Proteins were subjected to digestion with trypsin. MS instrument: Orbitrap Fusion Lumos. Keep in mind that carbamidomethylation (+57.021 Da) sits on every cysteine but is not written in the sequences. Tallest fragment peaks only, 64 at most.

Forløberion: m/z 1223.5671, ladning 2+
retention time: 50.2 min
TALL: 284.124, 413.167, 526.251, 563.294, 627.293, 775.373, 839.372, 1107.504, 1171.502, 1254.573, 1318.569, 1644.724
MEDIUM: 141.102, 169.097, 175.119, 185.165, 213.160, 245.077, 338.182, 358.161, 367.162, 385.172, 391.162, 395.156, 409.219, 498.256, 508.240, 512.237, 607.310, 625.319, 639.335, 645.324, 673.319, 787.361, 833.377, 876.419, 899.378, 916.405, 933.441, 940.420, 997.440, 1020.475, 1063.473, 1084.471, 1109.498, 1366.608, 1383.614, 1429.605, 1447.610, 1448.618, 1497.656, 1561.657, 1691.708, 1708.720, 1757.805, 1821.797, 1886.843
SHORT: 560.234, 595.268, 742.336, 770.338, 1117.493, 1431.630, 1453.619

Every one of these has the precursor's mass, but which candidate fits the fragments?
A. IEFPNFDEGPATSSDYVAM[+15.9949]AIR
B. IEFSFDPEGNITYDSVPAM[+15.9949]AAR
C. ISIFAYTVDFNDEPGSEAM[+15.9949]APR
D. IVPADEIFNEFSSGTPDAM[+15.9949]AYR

D, sequence IVPADEIFNEFSSGTPDAM[+15.9949]AYR.

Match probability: 0.99
Fragment assignments:
| m/z | ion |
|---|---|
| 175.119 | y1 |
| 185.165 | a2 |
| 213.160 | b2 |
| 284.124 | int PAD |
| 338.182 | y2 |
| 358.161 | int DEI |
| 385.172 | int TPDA |
| 391.162 | int FNE |
| 409.219 | y3 |
| 413.167 | int PADE |
| 526.251 | int PADEI |
| 563.294 | y5-CH4SO |
| 607.310 | b6-H2O |
| 625.319 | b6 |
| 627.293 | y5 |
| 673.319 | int PADEIF |
| 775.373 | y7-CH4SO |
| 839.372 | y7 |
| 876.419 | y8-CH4SO |
| 933.441 | y9-CH4SO |
| 940.420 | y8 |
| 997.440 | y9 |
| 1020.475 | y10-CH4SO |
| 1084.471 | y10 |
| 1107.504 | y11-CH4SO |
| 1117.493 | y20++ |
| 1171.502 | y11 |
| 1254.573 | y12-CH4SO |
| 1318.569 | y12 |
| 1383.614 | y13-CH4SO |
| 1429.605 | y13-H2O |
| 1447.610 | y13 |
| 1448.618 | y13 13C |
| 1497.656 | y14-CH4SO |
| 1561.657 | y14 |
| 1644.724 | y15-CH4SO |
| 1691.708 | y15-NH3 |
| 1708.720 | y15 |
| 1757.805 | y16-CH4SO |
| 1821.797 | y16 |
| 1886.843 | y17-CH4SO |